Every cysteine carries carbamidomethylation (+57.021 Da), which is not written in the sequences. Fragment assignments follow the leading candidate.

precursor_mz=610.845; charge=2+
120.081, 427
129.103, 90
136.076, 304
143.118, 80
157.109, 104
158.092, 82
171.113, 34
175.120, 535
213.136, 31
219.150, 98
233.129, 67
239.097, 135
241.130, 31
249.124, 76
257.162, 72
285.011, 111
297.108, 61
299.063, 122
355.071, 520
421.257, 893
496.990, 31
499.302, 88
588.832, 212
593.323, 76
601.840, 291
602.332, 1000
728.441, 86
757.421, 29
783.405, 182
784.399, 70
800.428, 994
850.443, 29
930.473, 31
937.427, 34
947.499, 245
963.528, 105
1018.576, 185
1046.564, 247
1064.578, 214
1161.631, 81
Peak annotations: 175.120 (y1 +R), 421.257 (y3 +FV), 850.443 (y7), 963.528 (y8 +I), 1064.578 (y9 +T), 499.302 (b4), 800.428 (b7 +VSD), 947.499 (b8 +F), 1046.564 (b9 +V), 157.109 (y1-18), 158.092 (y1-17), 257.162 (y2-17), 241.130 (b2-17), 783.405 (b7-17), 930.473 (b8-17), 1018.576 (a9), 601.840 (prec-18^2+), 602.332 (prec-17^2+), 120.081 (F immonium)
Call: RTIQVSDFVR
Posterior probability: 99%
Chemical formula: C53H89N17O16; Calculated mass: 1219.6673 Da; Intensity explained: 71%; Backbone bonds with an ion: 7 of 9; Neutral mass: 1219.675 Da

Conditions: This one is from Homo sapiens. Method used for fragmentation: HCD.